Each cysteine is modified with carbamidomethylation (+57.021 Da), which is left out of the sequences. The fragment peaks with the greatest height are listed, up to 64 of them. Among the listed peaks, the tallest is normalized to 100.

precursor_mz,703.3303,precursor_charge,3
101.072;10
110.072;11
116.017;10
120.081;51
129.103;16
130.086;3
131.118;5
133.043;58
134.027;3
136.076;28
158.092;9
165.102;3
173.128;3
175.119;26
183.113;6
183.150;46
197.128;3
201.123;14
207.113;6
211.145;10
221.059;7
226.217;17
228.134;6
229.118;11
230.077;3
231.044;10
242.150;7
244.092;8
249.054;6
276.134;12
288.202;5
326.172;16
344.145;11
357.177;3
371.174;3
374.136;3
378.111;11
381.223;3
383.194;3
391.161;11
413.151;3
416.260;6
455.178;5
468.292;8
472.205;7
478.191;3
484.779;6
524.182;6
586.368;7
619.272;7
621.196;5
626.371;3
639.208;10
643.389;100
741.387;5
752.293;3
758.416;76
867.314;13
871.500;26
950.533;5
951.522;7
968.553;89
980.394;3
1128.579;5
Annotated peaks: y1 (175.119), y2 (288.202), y3 (416.260), y5 (586.368), y6 (643.389), y7 (758.416), y8 (871.500), y9 (968.553), y9²⁺ (484.779), y10 (1128.579), b4 (524.182), b5 (639.208), b6 (752.293), b7 (867.314), b8 (980.394), y1-NH3 (158.092), y7-NH3 (741.387), y9-H2O (950.533), y9-NH3 (951.522), b5-H2O (621.196), a1 (133.043), internal-PL-CO (183.150), internal-DL-CO (201.123), internal-PL (211.145), internal-GGI (228.134), internal-DL (229.118), internal-DGG (230.077), internal-IQ (242.150), internal-PLD (326.172), internal-DLD (344.145), internal-LCP (371.174), internal-PLDG (383.194), Q immonium (101.072), F immonium (120.081)
Possible sequences:
- CSFQ[Deamidated]DLDLCPLDGGIQLR, 0.99
Modified residues: deamidation on Q4
Theoretical neutral mass: 2106.9714 Da
Mass error: -1.1 ppm
Share of listed intensity explained: 75%
From protein: Interleukin-1 beta (IL1B, P01584)
Location: 34-51
Neutral mass: 2106.969 Da

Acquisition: Organism: Homo sapiens. Recorded for this sample: material: peripheral blood mononuclear cells; treatment: inflammatory stimulation; extract: cytoplasmic protein fraction; method: Q Exactive, shotgun LC-MS/MS. The proteins were cleaved with trypsin. Frag. method: HCD.